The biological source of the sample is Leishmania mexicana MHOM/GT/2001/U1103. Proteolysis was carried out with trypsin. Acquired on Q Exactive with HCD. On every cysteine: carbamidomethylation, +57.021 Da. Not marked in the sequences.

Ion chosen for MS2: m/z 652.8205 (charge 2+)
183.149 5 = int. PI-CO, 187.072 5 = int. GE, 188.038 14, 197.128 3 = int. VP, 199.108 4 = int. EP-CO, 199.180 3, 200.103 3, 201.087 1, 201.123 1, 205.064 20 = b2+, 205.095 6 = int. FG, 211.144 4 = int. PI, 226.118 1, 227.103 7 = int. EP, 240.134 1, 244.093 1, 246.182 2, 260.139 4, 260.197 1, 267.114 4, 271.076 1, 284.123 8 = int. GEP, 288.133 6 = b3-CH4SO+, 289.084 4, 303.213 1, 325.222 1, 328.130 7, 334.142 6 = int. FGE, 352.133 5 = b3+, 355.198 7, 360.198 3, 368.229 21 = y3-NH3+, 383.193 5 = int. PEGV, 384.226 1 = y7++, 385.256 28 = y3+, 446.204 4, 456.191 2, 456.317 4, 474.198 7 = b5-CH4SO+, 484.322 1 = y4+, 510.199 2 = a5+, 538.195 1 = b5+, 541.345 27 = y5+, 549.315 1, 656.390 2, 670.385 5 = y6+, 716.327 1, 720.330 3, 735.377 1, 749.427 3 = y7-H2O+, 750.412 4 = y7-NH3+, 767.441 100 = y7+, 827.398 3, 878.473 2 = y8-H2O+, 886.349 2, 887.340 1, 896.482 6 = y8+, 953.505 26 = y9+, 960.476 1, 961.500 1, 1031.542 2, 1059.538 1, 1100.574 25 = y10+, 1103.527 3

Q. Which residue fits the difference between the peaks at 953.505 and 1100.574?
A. The match is phenylalanine (F): gap 147.069, residue mass 147.068.

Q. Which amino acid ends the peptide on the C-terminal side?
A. That is arginine (R).

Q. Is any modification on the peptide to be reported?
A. Modified: yes (oxidation on M2).

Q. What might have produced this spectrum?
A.
1) GM(+15.99)FGEPEGVPIR | 99%

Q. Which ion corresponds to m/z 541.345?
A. The ion at m/z 541.345 is y5+, corresponding to the last 5 residues (GVPIR), charge 1+.

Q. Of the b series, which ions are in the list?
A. b2, b3 and b5.

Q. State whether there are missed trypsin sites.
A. There are none.